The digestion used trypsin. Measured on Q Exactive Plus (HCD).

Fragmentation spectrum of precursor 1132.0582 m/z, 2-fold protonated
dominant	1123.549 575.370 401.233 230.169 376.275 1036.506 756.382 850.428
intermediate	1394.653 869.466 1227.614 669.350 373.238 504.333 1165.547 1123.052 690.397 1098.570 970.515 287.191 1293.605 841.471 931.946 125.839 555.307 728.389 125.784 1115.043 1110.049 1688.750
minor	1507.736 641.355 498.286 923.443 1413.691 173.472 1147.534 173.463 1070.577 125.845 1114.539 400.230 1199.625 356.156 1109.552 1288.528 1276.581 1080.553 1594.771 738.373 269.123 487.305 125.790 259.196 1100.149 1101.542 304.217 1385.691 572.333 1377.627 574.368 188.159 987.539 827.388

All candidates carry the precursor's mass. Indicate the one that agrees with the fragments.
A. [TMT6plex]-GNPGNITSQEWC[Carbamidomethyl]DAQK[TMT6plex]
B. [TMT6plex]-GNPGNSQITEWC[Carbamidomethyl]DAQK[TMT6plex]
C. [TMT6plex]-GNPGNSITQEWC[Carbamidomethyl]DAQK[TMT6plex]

Candidate C: [TMT6plex]-GNPGNSITQEWC[Carbamidomethyl]DAQK[TMT6plex].

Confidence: very strong, 99%
Assigned peaks:
1123.55: precursor-NH3^2+
575.37: y3
401.23: b2
230.17: cleaved tag
376.28: y1
1036.51: y6
756.38: b6
850.43: y5
1394.65: y9
869.47: b7
1227.61: b10
669.35: b5
373.24: a2
504.33: y2
1165.55: y7
1123.05: precursor-H2O^2+
690.40: y4
1098.57: b9
970.52: b8
287.19: b1
1293.61: y8
841.47: a7
931.95: y14^2+
555.31: b4
728.39: a6
1688.75: b13
1507.74: y10
641.36: a5
498.29: b3
1413.69: b11
1147.53: y7-H2O
1070.58: a9
1199.63: a10
356.16: int(PGNS)
1276.58: y8-NH3
1080.55: b9-H2O
1594.77: y11
738.37: b6-H2O
269.12: int(NPG)
487.31: y2-NH3
259.20: a1
1385.69: a11
1377.63: y9-NH3